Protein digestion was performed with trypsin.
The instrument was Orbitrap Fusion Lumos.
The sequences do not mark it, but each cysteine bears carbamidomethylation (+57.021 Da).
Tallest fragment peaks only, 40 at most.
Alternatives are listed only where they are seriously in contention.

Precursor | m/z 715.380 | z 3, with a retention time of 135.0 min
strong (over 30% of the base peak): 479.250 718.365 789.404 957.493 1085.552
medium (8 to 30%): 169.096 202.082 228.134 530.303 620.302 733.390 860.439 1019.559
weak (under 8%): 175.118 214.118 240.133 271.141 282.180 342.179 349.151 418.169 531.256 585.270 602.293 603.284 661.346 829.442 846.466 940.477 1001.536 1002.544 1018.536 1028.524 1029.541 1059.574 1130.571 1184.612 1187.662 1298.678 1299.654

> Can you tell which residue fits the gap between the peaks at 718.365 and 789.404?
Spacing 71.039 -> alanine (A), residue mass 71.037.

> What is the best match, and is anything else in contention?
SNFSLAILNVGAPAAGMNAAVR
Est. probability: 99%
Other contenders: none found

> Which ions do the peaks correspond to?
y10 957.493
y8 789.404
y7 718.365
y10++ 479.250
y12 1085.552
y9 860.439
int. AP 169.096
b2 202.082
y5 530.303
b6 620.302
int. LN 228.134
b7 733.390
y6 661.346
int. APA 240.133
y1 175.118
b5-H2O 531.256
y11 1028.524
b8 846.466
b3 349.151
b6-H2O 602.293
y13 1184.612
int. NVGA 342.179
b6-NH3 603.284
y14 1298.678
int. NV 214.118
y10-NH3 940.477
b10 1059.574
b4-H2O 418.169
b8-NH3 829.442
int. NVG 271.141